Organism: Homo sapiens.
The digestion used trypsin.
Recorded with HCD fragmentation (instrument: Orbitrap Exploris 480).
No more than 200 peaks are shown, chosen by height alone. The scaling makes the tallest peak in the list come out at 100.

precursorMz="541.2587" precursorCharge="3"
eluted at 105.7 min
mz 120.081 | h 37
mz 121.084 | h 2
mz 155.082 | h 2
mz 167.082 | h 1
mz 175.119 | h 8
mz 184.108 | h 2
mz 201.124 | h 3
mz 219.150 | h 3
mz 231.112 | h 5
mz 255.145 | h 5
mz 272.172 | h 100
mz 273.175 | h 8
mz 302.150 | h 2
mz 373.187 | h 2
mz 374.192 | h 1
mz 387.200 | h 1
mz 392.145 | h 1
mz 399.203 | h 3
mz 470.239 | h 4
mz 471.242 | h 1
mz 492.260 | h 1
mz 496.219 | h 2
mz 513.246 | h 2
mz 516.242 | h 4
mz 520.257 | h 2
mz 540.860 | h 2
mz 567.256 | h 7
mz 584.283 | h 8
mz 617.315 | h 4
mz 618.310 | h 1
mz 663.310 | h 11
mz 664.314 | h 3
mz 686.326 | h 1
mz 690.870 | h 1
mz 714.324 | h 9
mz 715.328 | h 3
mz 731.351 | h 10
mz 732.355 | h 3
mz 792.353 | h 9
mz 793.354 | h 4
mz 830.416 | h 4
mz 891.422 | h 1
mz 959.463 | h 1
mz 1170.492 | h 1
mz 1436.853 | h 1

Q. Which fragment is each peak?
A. 175.119: y1, 272.172: y2, 387.200: y3, 516.242: y4, 663.310: y5, 792.353: y6, 891.422: y7, 513.246: b5, 584.283: b6, 731.351: b7, 830.416: b8, 959.463: b9, 255.145: y2-NH3, 496.219: b5-NH3, 567.256: b6-NH3, 714.324: b7-NH3, 184.108: a2, 155.082: int(PG), 302.150: int(PGF), 373.187: int(PGFA), 392.145: int(FED), 399.203: int(PPGF), 470.239: int(PPGFA), 520.257: int(PGFAF), 120.081: F immonium, 121.084: F immonium M+1, 273.175: y2 M+1, 374.192: int(PGFA) M+1, 471.242: int(PPGFA) M+1, 664.314: y5 M+1, 715.328: b7-NH3 M+1, 732.355: b7 M+1, 793.354: y6 M+1

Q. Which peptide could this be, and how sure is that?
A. NPPGFAFVEFEDPR
Assignment confidence: 99%

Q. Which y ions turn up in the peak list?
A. y1, y2, y3, y4, y5, y6 and y7.

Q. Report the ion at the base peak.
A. At m/z 272.172 the ion is y2, which denotes the last 2 residues (PR), charge 1+.